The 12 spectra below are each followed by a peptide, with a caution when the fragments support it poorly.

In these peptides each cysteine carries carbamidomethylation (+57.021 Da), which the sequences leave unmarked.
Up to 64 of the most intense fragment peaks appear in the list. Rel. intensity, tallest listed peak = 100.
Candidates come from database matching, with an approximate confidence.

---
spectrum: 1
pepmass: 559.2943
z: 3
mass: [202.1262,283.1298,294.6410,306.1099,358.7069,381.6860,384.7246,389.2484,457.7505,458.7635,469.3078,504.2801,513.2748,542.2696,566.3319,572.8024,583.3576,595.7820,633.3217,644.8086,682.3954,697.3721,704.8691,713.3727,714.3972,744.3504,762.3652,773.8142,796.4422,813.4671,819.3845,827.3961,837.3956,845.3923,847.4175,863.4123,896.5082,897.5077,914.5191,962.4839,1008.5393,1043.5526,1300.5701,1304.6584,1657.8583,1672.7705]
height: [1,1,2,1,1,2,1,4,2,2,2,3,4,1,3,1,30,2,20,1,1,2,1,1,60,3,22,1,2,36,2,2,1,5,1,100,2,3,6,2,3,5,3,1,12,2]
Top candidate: KGVAINMVTEEDK(+86.04)R (90%)
Intensity explained: 85% | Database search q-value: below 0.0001 | From protein: Eukaryotic initiation factor 4A-I (Eif4a1, P60843)
Peak assignments: y(2) = 389.2484 | y(3) = 504.2801 | y(4) = 633.3217 | y(5) = 762.3652 | y(5)++ = 381.6860 | y(6) = 863.4123 | y(7) = 962.4839 | b(6) = 583.3576 | b(7) = 714.3972 | b(8) = 813.4671 | b(9) = 914.5191 | b(10) = 1043.5526 | y(5)-H2O = 744.3504 | y(6)-H2O = 845.3923 | b(6)-NH3 = 566.3319 | b(7)-NH3 = 697.3721 | b(8)-NH3 = 796.4422 | b(9)-H2O = 896.5082 | b(10)-H2O++ = 513.2748

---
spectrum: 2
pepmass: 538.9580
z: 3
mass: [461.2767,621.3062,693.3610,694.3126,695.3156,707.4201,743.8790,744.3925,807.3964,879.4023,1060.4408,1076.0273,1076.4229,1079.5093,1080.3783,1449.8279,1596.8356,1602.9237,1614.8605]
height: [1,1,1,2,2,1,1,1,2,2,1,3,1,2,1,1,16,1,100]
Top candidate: KNK(+86.04)IHTLEDFQR (25%); or K(+86.04)NKIHTLEDFQR (15%)
The fragments leave the site open.
Peak assignments under the best match: y(5) = 694.3126 | y(6) = 807.3964 | y(11)++ = 743.8790 | b(5) = 707.4201 | b(7)++ = 461.2767 | parent = 1614.8605

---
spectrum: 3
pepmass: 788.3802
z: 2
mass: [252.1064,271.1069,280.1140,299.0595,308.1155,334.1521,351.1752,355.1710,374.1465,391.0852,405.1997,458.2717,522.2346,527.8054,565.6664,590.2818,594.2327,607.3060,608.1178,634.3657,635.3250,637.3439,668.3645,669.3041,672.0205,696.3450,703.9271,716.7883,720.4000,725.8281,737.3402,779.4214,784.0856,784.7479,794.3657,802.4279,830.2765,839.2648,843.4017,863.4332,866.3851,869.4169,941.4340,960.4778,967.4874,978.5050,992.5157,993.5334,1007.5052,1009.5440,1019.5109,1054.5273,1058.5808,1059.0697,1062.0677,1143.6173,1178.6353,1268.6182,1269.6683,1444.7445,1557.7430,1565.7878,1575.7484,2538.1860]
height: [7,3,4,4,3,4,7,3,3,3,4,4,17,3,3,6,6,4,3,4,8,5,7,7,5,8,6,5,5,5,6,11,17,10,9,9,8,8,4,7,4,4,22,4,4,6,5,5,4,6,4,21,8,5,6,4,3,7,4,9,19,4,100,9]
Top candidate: CFK(+86.04)IFGFANEEK (90%)
Intensity explained: 38% | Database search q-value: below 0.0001 | From protein: Macrophage mannose receptor 1 (Mrc1, Q61830)
Peak assignments: y(3) = 405.1997 | y(5) = 590.2818 | y(6) = 737.3402 | y(7) = 794.3657 | y(8) = 941.4340 | y(9) = 1054.5273 | b(3) = 522.2346 | b(4) = 635.3250 | a(2) = 280.1140 | parent = 1575.7484

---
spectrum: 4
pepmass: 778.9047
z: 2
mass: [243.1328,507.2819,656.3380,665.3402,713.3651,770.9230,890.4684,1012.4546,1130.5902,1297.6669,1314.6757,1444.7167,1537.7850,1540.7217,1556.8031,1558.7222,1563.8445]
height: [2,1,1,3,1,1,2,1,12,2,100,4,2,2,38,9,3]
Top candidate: IEPSPYK(+86.04)FTFNK (40%)
Peak assignments: y(5) = 656.3380 | y(8) = 1130.5902 | y(10) = 1314.6757 | b(2) = 243.1328 | y(10)-NH3 = 1297.6669 | y(11)-H2O++ = 713.3651 | parent = 1556.8031

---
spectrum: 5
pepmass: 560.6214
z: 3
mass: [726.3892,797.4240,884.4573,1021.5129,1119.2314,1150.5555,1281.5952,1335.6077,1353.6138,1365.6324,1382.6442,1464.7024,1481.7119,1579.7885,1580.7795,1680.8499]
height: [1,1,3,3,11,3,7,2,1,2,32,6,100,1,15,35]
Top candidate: VVVTMEHSAK(+72.02)GNAHK (70%)
Peak assignments: y(6) = 726.3892 | y(7) = 797.4240 | y(8) = 884.4573 | y(9) = 1021.5129 | y(10) = 1150.5555 | y(11) = 1281.5952 | y(12) = 1382.6442 | y(13) = 1481.7119 | y(14) = 1580.7795

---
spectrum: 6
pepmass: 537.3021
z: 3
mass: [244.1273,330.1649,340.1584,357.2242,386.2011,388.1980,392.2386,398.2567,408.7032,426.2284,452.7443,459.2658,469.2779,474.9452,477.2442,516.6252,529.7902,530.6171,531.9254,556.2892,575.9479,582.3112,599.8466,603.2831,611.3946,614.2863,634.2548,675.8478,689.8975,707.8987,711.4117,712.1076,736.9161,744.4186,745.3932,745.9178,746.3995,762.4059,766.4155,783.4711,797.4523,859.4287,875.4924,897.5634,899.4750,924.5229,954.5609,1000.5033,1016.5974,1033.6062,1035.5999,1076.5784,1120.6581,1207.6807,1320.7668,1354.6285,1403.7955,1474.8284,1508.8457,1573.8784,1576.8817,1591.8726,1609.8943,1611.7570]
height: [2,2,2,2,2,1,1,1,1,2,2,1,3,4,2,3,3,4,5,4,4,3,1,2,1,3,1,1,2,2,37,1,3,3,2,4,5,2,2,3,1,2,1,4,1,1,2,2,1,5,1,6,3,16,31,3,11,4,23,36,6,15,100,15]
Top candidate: TSTISSHLATK(+86.04)HLK (75%); or TSTISSHLATKHLK(+86.04) (15%)
The fragments leave the site open.
From protein: Dihydropteridine reductase (Qdpr, Q8BVI4)
Peak assignments under the best match: y(4) = 611.3946 | y(6) = 783.4711 | y(6)++ = 392.2386 | y(8) = 1033.6062 | y(9) = 1120.6581 | y(10) = 1207.6807 | y(11) = 1320.7668 | y(12)++ = 711.4117 | y(13) = 1508.8457 | b(12)++ = 675.8478 | y(8)-NH3 = 1016.5974 | y(12)-H2O = 1403.7955 | y(13)-H2O++ = 745.9178 | y(13)-NH3++ = 746.3995 | parent = 1609.8943

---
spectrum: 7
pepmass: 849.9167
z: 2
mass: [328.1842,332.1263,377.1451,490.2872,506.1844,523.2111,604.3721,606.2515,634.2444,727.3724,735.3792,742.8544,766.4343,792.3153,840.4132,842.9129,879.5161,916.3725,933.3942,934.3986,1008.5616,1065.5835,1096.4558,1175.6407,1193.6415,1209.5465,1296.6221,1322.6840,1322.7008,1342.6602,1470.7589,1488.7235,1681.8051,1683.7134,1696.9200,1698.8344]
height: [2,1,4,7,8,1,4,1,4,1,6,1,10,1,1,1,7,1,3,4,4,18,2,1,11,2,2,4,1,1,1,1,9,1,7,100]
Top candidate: NDFEQGELYLK(+86.04)EK (90%)
Intensity explained: 41% | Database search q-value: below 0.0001 | From protein: Serine beta-lactamase-like protein LACTB, mitochondrial (Lactb, Q9EP89)
Peak assignments: y(3) = 490.2872 | y(5) = 766.4343 | y(6) = 879.5161 | y(7) = 1008.5616 | y(8) = 1065.5835 | y(9) = 1193.6415 | y(10) = 1322.6840 | y(11)++ = 735.3792 | b(3) = 377.1451 | b(4) = 506.1844 | b(5) = 634.2444 | b(8) = 933.3942 | b(9) = 1096.4558 | b(10) = 1209.5465 | y(9)-H2O = 1175.6407 | b(8)-NH3 = 916.3725 | a(5) = 606.2515 | int. LYLK(+86.04) = 604.3721

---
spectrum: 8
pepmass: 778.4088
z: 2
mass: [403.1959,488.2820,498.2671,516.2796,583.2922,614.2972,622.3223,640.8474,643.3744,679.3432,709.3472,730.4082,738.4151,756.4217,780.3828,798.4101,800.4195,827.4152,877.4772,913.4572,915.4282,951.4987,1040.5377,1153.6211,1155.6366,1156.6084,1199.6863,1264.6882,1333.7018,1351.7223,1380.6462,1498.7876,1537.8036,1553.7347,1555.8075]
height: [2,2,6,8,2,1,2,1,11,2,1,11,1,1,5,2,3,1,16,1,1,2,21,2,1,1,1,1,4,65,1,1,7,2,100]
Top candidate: GFPTIYFSPANK(+86.04)K (80%); or GFPTIYFSPANKK(+86.04) (5%)
The fragments leave the site open.
From protein: Protein disulfide-isomerase A3 (Pdia3, P27773)
Peak assignments under the best match: y(5) = 643.3744 | y(6) = 730.4082 | y(7) = 877.4772 | y(8) = 1040.5377 | y(9) = 1153.6211 | y(11) = 1351.7223 | y(12) = 1498.7876 | b(4) = 403.1959 | b(5) = 516.2796 | b(6) = 679.3432 | y(11)-H2O = 1333.7018 | b(5)-H2O = 498.2671 | a(5) = 488.2820 | parent = 1555.8075 | int. PTIYF = 622.3223

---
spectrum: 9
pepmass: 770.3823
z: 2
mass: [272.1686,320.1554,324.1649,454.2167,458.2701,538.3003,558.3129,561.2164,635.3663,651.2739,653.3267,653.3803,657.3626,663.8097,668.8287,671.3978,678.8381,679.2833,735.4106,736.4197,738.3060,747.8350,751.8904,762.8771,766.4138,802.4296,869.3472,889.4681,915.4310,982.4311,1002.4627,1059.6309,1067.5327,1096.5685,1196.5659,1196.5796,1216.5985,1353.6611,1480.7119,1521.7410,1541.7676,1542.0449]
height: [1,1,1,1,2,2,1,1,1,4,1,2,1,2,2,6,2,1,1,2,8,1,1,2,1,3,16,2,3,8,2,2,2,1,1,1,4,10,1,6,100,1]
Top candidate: TLEK(+86.04)LMSSMEER (40%)
Peak assignments: y(5) = 651.2739 | y(6) = 738.3060 | y(7) = 869.3472 | y(8) = 982.4311 | y(9) = 1196.5659 | b(4) = 558.3129 | b(5) = 671.3978 | b(6) = 802.4296 | b(7) = 889.4681 | b(5)-H2O = 653.3803

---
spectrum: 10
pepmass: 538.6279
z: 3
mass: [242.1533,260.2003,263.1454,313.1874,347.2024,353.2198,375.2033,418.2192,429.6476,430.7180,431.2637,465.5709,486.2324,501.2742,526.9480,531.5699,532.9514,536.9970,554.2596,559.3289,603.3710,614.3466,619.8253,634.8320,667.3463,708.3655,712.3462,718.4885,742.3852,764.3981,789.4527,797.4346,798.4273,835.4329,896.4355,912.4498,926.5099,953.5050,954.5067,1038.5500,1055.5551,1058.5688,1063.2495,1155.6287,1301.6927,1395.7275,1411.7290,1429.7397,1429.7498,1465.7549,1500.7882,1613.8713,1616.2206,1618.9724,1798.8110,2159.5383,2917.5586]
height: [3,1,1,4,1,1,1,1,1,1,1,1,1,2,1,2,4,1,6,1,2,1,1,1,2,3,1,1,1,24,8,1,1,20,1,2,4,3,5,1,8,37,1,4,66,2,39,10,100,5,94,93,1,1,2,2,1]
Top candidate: LAQFVEHWK(+86.04)ELK (90%)
Intensity explained: 72% | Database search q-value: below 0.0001 | From protein: Spectrin alpha chain, non-erythrocytic 1 (Sptan1, P16546)
Peak assignments: y(2) = 260.2003 | y(4) = 603.3710 | y(5) = 789.4527 | y(6) = 926.5099 | y(7) = 1055.5551 | y(9) = 1301.6927 | y(10) = 1429.7498 | y(11) = 1500.7882 | b(3) = 313.1874 | b(5) = 559.3289 | y(10)-H2O = 1411.7290 | y(11)-NH3++ = 742.3852 | parent-NH3+++ = 532.9514 | parent = 1613.8713 | int. QFV = 375.2033

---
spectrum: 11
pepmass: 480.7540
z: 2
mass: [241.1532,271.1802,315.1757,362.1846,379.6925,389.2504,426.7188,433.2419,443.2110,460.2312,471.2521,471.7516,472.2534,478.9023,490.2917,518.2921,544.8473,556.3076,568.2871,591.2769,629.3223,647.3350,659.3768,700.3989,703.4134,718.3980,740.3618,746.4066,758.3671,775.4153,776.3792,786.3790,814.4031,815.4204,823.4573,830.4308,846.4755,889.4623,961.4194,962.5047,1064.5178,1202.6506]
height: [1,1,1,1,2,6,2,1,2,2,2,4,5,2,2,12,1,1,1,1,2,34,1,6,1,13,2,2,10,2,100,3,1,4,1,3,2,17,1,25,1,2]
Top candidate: ALEEEK(+86.04)R (90%)
Intensity explained: 65% | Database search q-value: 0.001
Peak assignments: y(2) = 389.2504 | y(3) = 518.2921 | y(4) = 647.3350 | y(5) = 776.3792 | y(6) = 889.4623 | b(4) = 443.2110 | y(4)-H2O = 629.3223 | y(5)-H2O = 758.3671 | parent-H2O++ = 471.7516

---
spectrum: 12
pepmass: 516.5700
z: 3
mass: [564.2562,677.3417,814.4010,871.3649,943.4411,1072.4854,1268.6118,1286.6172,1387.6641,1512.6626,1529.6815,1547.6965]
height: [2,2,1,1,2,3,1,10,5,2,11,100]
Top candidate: CTK(+86.04)EEHLCTQR (90%)
Intensity explained: 91% | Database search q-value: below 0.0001
Peak assignments: y(4) = 564.2562 | y(5) = 677.3417 | y(6) = 814.4010 | y(7) = 943.4411 | y(8) = 1072.4854 | y(9) = 1286.6172 | y(10) = 1387.6641 | b(6) = 871.3649 | y(9)-H2O = 1268.6118 | parent = 1547.6965

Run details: Organism(s): Mus musculus. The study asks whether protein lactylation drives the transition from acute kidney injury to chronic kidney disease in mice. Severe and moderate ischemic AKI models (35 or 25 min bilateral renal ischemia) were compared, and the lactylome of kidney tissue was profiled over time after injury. Proteolytic enzyme: trypsin. The peptides were measured on timsTOF Pro. Charge deconvolution was applied to those fragments whose charge was readable.